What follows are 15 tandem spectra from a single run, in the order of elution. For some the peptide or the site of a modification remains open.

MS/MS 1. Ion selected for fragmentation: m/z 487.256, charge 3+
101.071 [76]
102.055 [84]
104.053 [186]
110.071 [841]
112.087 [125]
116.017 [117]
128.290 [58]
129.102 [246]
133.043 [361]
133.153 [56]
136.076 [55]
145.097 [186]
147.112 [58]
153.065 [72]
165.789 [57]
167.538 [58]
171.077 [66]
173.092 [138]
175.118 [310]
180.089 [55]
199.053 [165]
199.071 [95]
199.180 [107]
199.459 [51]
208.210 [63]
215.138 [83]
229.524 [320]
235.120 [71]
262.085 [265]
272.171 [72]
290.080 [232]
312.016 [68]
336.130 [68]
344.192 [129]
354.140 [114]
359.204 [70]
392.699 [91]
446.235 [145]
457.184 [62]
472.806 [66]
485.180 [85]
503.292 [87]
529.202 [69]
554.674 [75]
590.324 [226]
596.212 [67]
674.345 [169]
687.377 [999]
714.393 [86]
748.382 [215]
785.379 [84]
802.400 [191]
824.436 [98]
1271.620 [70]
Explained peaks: no ion series assigned
Candidate: no reliable match

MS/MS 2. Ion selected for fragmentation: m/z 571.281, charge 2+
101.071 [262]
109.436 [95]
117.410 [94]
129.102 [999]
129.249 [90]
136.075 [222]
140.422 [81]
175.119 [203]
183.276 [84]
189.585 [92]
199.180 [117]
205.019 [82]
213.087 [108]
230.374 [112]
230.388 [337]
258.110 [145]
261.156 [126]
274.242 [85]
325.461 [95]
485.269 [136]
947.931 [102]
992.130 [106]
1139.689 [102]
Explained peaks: no ion series assigned
Candidate: no peptide assigned

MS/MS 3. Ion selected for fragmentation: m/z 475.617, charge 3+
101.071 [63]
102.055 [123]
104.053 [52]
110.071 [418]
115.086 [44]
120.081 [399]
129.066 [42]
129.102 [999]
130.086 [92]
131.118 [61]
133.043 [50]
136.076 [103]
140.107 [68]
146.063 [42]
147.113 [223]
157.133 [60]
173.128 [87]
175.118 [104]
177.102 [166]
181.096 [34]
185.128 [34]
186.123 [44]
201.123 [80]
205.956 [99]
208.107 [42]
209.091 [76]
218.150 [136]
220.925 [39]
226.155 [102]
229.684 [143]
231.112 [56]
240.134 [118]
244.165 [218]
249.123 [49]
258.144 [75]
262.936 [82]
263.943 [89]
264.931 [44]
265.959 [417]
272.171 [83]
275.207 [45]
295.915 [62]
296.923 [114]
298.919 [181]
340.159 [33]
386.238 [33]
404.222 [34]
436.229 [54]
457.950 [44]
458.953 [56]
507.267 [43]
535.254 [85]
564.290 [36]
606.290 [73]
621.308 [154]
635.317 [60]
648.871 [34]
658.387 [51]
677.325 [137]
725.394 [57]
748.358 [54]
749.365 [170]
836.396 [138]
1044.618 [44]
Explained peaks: {"110.071": "immonium H", "129.102": "y1-H2O", "130.086": "y1-NH3", "136.076": "immonium Y", "147.113": "y1", "226.155": "y2-H2O", "244.165": "y2", "648.871": "y11++", "1044.618": "b9"}
Candidate: KLDRLAYIAHPK
Probability correct: 65%

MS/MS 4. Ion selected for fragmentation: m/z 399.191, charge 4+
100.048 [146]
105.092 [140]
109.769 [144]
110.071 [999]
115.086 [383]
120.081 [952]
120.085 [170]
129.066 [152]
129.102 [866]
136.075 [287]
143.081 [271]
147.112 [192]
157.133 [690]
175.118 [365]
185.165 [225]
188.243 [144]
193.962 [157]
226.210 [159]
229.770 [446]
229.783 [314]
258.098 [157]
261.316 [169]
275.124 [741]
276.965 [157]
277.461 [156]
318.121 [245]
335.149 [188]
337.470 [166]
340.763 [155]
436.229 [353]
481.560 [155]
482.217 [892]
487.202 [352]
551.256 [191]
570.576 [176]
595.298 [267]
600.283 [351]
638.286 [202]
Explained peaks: {"110.071": "immonium H", "115.086": "a2", "120.081": "immonium F", "136.075": "immonium Y", "143.081": "b2", "175.118": "y1", "436.229": "y3", "551.256": "y4", "638.286": "y5"}
Candidate: AALDERYHSDFNR
Probability correct: 85%
Chemical formula: C68H100N22O23
Bond coverage: 5 of 12
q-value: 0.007

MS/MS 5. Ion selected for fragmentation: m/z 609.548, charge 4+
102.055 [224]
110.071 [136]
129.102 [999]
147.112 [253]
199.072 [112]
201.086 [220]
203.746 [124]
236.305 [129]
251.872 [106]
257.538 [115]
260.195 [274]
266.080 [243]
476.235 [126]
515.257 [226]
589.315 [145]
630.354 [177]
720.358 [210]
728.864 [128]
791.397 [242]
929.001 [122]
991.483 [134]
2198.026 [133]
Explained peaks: no ion series assigned
Candidate: not identified

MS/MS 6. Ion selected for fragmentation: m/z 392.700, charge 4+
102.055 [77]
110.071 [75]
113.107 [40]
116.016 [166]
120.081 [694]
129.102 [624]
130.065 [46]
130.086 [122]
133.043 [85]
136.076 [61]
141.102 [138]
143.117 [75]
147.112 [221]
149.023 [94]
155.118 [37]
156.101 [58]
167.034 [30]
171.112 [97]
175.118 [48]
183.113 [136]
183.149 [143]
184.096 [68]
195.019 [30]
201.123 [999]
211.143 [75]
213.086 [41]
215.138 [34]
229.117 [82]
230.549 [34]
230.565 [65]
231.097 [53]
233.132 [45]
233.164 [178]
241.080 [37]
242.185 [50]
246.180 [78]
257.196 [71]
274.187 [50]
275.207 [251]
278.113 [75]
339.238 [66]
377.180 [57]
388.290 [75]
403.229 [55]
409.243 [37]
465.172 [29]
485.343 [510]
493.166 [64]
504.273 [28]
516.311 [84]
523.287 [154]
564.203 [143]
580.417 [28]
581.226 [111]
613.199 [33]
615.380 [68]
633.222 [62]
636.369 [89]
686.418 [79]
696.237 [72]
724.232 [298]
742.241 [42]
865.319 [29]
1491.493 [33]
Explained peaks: {"102.055": "immonium E", "110.071": "immonium H", "129.102": "y1-H2O", "130.086": "y1-NH3", "133.043": "immonium C(cam)", "147.112": "y1", "201.123": "a2", "229.117": "b2", "257.196": "y2-H2O", "275.207": "y2", "339.238": "internal-PIK", "388.290": "y3", "485.343": "y4"}
Candidate: DLEEDHAC[+57.0215]IPIKK
Probability correct: 90%
Chemical formula: C67H110N18O23S
Bond coverage: 5 of 12
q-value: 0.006

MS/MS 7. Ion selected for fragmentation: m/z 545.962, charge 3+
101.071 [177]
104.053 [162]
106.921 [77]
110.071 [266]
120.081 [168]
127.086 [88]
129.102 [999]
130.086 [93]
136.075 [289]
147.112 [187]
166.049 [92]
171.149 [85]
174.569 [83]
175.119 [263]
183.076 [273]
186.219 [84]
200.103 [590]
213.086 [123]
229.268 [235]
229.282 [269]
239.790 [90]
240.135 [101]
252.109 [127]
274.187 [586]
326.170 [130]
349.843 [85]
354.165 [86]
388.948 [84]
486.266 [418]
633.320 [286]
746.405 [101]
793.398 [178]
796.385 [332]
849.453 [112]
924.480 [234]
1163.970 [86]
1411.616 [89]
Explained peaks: no ion series assigned
Candidate: unidentified

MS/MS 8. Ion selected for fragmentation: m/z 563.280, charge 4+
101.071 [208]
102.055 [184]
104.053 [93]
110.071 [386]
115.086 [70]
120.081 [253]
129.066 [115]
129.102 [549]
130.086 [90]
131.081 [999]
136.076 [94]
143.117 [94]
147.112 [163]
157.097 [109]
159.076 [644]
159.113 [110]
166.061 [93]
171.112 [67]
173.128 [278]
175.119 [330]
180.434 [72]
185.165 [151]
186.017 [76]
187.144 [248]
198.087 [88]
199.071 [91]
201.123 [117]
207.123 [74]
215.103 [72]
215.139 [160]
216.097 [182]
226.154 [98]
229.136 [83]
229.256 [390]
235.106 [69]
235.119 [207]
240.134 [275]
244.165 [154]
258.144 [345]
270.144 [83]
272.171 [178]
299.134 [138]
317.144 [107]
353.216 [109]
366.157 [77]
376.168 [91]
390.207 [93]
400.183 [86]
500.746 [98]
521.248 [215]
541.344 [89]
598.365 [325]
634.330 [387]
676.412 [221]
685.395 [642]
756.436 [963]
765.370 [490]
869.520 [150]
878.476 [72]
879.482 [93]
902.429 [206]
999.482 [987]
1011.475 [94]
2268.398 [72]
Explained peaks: no ion series assigned
Candidate: unidentified

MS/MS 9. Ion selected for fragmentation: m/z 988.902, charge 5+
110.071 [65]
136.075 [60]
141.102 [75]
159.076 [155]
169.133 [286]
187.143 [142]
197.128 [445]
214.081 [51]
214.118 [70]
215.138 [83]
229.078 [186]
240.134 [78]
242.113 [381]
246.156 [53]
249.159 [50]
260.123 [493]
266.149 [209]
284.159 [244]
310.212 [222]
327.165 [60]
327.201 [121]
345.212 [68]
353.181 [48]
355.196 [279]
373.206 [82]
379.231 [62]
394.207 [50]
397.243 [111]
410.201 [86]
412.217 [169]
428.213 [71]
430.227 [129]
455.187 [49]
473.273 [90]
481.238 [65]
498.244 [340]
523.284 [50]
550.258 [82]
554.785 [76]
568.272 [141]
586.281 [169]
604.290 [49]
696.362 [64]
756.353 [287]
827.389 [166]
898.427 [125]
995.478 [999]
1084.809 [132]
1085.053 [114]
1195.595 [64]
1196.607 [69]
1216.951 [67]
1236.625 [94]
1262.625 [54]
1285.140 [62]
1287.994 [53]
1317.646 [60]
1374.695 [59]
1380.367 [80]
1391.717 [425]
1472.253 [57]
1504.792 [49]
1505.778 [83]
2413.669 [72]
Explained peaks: no ion series assigned
Candidate: unassigned

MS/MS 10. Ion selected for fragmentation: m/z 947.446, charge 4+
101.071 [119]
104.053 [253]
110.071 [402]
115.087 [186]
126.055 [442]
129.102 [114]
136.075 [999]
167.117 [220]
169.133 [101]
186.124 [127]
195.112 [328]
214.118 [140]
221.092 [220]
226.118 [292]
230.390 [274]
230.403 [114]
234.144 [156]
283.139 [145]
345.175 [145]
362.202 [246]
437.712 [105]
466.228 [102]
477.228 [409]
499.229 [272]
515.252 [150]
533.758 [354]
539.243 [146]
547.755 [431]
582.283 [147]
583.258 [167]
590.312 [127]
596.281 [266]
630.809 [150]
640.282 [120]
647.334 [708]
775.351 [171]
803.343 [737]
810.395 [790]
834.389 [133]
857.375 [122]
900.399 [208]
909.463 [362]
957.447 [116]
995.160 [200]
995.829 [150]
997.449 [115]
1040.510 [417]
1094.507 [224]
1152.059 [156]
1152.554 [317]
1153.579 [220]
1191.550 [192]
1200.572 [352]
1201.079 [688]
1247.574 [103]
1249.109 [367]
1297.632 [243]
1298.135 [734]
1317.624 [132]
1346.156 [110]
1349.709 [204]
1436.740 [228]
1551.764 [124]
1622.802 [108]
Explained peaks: no ion series assigned
Candidate: no reliable match

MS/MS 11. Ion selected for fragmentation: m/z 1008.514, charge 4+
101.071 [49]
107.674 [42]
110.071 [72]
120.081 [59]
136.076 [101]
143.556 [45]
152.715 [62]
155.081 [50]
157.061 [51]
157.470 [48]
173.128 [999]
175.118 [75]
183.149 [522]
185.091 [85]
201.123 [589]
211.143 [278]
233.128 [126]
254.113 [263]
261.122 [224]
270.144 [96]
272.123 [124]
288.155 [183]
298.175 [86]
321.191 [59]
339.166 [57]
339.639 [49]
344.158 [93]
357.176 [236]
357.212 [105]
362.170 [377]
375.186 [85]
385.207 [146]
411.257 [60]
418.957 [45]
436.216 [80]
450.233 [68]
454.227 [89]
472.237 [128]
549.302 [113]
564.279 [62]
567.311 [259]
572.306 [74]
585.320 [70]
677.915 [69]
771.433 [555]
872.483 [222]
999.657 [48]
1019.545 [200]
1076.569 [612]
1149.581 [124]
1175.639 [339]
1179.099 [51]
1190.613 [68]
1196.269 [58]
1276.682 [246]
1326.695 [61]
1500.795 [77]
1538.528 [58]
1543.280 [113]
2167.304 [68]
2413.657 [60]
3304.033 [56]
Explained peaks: no ion series assigned
Candidate: no peptide assigned

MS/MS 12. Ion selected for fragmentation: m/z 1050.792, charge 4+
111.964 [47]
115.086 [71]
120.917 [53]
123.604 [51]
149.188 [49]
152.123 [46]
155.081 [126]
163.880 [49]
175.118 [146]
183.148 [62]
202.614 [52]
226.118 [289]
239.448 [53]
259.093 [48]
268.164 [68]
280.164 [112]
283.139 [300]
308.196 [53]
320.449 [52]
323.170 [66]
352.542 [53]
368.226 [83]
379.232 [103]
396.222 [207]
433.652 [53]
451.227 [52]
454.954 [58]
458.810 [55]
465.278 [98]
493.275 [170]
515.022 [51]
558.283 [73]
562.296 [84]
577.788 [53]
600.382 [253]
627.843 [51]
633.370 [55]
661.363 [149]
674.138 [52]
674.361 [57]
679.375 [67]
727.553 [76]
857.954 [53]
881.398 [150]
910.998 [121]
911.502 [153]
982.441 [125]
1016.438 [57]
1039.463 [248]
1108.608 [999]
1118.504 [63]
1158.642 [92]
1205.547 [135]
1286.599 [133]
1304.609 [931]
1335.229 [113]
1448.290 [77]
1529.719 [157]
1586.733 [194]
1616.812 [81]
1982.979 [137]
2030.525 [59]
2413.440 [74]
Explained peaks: no ion series assigned
Candidate: not identified

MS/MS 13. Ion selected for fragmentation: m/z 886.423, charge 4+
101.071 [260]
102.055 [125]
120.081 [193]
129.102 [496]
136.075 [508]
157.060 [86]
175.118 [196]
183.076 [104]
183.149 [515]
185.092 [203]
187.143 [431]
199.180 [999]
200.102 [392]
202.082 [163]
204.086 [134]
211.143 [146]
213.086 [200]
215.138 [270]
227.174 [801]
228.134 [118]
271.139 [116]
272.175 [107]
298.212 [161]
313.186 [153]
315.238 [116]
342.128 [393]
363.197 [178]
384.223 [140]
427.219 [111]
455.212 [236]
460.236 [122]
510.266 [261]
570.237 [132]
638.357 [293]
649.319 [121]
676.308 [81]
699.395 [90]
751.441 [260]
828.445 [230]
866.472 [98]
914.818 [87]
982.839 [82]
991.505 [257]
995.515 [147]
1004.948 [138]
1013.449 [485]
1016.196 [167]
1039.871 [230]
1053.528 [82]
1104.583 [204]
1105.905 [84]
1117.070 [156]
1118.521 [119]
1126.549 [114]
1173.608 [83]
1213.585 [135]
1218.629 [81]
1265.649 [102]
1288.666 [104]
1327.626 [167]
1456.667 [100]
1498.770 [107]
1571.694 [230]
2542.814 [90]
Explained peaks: no ion series assigned
Candidate: no confident match

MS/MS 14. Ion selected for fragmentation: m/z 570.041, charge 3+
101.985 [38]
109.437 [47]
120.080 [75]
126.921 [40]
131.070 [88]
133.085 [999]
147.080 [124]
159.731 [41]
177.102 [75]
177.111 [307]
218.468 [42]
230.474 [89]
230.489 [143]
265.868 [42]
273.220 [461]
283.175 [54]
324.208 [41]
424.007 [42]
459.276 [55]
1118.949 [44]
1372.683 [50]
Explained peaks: no ion series assigned
Candidate: no confident match

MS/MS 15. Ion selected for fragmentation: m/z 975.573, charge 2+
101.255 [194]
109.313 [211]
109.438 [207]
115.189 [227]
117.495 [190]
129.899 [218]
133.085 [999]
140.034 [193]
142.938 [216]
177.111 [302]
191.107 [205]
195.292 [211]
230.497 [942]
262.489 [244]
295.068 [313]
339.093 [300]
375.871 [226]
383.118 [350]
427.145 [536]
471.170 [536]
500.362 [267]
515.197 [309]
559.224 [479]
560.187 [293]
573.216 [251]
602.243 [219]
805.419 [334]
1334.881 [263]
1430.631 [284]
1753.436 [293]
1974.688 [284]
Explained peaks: {"1334.881": "y11"}
Candidate: AEEAGGTRLEPLKPLKIK
Probability correct: 55%

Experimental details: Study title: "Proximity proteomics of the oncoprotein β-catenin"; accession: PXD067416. The sample was obtained from Homo sapiens. Proteins were subjected to digestion with trypsin. Spectra were acquired by HCD fragmentation; the instrument was LTQ Orbitrap Velos.